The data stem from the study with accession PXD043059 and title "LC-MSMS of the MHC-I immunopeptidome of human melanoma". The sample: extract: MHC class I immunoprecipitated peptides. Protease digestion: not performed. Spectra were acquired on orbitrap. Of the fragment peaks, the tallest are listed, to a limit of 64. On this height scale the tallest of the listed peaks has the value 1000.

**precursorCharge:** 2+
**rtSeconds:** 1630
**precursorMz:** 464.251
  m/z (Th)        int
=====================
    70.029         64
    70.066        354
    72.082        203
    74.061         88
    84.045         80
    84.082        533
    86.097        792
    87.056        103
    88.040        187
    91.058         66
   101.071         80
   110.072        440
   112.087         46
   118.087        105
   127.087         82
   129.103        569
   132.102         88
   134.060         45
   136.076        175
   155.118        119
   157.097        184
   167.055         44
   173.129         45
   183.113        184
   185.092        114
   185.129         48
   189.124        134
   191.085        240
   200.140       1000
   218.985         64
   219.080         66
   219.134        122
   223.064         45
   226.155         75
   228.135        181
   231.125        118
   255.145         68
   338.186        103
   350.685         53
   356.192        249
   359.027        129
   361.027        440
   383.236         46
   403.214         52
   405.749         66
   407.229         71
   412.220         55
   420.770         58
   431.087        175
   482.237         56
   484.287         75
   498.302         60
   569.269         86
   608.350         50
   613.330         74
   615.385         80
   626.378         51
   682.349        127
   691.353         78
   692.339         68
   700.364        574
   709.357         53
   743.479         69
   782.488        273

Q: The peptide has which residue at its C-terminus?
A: Residue: leucine or isoleucine (L/I).

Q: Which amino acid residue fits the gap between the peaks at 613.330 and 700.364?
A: The difference is 87.034, which corresponds to serine (S), residue mass 87.032.

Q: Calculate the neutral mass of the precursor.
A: Evaluating 2 × (m/z − 1.00728) gives 926.487 Da.

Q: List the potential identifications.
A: NLSEKHSL
Est. probability: 0.99
Also possible: none in contention

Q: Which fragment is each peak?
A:
- 84.045: imm. E-H2O
- 84.082: imm. K-NH3
- 86.097: imm. L/I
- 87.056: a1
- 110.072: imm. H
- 132.102: y1
- 200.140: a2
- 219.134: y2
- 228.135: b2
- 338.186: y3-H2O
- 350.685: y6 2+
- 356.192: y3
- 407.229: y7 2+
- 482.237: internal SEKH
- 484.287: y4
- 613.330: y5
- 682.349: y6-H2O
- 691.353: b6-H2O
- 692.339: b6-NH3
- 700.364: y6
- 709.357: b6

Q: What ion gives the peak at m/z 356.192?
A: The identity of the m/z 356.192 peak is y3: the last 3 residues (HSL), charge 1+.

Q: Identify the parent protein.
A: ATPase family AAA domain-containing protein 5 (ATAD5, Q96QE3), residues 632 to 639.

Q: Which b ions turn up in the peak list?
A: b2 and b6.

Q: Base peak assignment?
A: Peak m/z 200.140 -> a2: the first 2 residues (NL), charge 1+, minus CO.